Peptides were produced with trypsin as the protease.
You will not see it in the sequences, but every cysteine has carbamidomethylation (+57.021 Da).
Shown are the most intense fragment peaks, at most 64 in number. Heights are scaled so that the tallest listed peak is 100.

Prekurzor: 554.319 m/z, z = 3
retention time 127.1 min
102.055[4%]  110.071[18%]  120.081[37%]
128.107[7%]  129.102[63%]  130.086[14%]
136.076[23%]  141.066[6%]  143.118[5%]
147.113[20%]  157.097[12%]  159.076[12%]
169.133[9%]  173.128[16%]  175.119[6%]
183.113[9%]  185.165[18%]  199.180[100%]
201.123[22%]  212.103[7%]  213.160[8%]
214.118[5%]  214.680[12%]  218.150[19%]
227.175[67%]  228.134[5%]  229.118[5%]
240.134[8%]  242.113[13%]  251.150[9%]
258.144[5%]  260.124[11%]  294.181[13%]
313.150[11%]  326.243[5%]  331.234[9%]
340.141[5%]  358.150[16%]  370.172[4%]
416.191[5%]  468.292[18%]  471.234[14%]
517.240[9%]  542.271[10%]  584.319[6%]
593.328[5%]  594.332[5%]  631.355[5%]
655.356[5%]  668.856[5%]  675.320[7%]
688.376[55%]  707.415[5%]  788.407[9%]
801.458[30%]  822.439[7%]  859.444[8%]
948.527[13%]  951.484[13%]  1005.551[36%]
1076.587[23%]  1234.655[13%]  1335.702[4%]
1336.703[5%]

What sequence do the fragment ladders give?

The neutral mass calculated from the precursor m/z 554.319 and charge 3+ is 1659.935 Da.

Start at 19.018 (water plus a proton) and follow the y series from the C-terminus:
y1 147.113: +128.095 = K
y2 218.150: +71.037 = A
y3 331.234: +113.084 = L/I
y4 468.292: +137.058 = H
y5 631.355: +163.063 = Y
y6 688.376: +57.021 = G
y7 801.458: +113.082 = L/I
y8 948.527: +147.069 = F
y9 1005.551: +57.024 = G
y10 1076.587: +71.036 = A
y12 1234.655: +158.068 = maybe A + S, or G + T; order not shown
y13 1335.702: +101.047 = T
Step from the last y ion to MH+: 325.24 = a gap of unknown composition

b fragments, read from the N-terminus, starting with one proton (1.007):
b2 227.175: +226.168 = possibly L/I + L/I
b3 326.243: +99.068 = V

Partial sequence: [226.168 Da]VT[158.068 Da]AGFLGYHLAK. Any L could be I.

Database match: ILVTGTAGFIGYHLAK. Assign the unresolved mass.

IL weighs 226.168, for the gap of 226.168.
GT weighs 158.069, for the gap of 158.068.
Peptide mass: 1659.935 Da (calculated).

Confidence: secure
Fragment ions:
ion	m/z
imm. H	110.07
imm. F	120.08
y1-H2O	129.10
y1-NH3	130.09
imm. Y	136.08
int(TG-H2O)	141.07
y1	147.11
int(TG)	159.08
int(LV-CO)	185.17
a2	199.18
y2-NH3	201.12
int(LV)	213.16
y2	218.15
b2	227.18
int(VTG-H2O)	240.13
int(TGT-H2O)	242.11
int(HL)	251.15
int(VTG)	258.14
int(TGT)	260.12
b3	326.24
y3	331.23
int(GYH)	358.15
y4	468.29
int(IGYH)	471.23
y5	631.36
y6	688.38
y7	801.46
y8	948.53
y9	1005.55
y10	1076.59
y12	1234.66
y13	1335.70
y13+i	1336.70